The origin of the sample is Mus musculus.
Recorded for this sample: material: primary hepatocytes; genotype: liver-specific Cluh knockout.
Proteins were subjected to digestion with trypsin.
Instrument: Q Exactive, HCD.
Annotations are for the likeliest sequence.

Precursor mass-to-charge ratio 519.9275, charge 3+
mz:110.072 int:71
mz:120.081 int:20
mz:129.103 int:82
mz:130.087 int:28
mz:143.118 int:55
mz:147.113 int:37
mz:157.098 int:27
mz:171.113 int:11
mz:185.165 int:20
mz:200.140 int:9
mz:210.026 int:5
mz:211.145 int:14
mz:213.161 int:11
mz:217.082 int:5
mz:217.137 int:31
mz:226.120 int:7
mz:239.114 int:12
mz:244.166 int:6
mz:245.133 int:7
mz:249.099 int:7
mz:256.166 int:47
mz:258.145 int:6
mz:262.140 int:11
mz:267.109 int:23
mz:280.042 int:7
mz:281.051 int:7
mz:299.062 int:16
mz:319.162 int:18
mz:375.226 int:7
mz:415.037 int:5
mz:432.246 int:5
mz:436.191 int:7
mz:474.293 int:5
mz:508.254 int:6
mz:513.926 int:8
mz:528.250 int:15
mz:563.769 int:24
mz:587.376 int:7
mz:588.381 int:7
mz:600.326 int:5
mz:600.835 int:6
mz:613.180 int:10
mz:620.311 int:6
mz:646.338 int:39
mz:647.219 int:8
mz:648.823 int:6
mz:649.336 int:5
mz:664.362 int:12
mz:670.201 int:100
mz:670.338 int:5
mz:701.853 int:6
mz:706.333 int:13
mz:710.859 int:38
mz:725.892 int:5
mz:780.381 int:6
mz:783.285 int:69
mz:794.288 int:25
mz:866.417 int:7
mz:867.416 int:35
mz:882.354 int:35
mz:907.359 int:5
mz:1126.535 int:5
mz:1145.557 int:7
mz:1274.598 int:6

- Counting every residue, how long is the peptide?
  It contains 14 residues.

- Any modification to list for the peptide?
  No.

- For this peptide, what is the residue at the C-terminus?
  The residue is lysine (K).

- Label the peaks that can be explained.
  imm H 110.072; imm F 120.081; y1-H2O 129.103; y1-NH3 130.087; y1 147.113; a2 239.114; b2-H2O 249.099; internal LAA 256.166; y2 262.140; b2 267.109; y3 319.162; y4 432.246; b7++ 436.191; prec-H2O+++ 513.926; b9++ 528.250; b10++ 563.769; b11++ 620.311; y12++ 646.338; b12++ 648.823; y13-H2O++ 701.853; b13++ 706.333; y13++ 710.859; b10 1126.535

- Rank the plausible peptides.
  HEGFERDLAALGDK - 99%